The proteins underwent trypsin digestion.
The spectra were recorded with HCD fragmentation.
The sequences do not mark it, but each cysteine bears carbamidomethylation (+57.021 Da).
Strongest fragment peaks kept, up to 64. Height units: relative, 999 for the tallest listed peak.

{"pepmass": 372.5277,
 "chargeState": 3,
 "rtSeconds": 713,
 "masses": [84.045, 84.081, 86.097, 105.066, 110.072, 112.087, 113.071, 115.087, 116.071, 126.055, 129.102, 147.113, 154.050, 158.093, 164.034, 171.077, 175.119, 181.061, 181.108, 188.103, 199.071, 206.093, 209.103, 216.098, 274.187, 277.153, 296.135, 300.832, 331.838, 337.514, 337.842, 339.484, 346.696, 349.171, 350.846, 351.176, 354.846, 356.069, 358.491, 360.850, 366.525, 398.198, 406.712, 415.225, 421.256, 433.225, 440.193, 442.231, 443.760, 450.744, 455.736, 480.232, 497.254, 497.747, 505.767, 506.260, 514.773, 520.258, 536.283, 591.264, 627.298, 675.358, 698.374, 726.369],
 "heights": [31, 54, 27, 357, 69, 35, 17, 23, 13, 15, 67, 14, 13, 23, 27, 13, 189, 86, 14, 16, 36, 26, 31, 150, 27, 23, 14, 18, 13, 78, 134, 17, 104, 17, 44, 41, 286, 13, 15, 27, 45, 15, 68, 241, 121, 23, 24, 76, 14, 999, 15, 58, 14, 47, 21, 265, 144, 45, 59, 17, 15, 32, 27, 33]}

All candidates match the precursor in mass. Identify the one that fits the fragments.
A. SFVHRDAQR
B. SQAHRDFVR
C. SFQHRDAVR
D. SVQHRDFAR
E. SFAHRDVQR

Candidate B. Matched ions (b and y): 2 for A, 9 for B, 3 for C, 2 for D and 2 for E.

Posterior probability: 99%
Peak identities: 450.744 y(7)++, 506.260 y(8)-NH3++, 415.225 y(6)++, 175.119 y(1), 216.098 b(2), 514.773 y(8)++, 421.256 y(3), 346.696 y(5)++, 442.231 y(7)-NH3++, 110.072 Imm-H, 406.712 y(6)-NH3++, 536.283 y(4), 480.232 internal-AHRD, 366.525 precursor-H2O+++, 199.071 b(2)-NH3, 112.087 Imm-R-NH3, 675.358 y(5)-NH3, 84.045 Imm-Q-NH3, 209.103 internal-AH, 274.187 y(2), 277.153 y(6)+++, 158.093 y(1)-NH3, 505.767 y(8)-H2O++, 300.832 y(7)+++, 188.103 a(2), 181.108 internal-AH-CO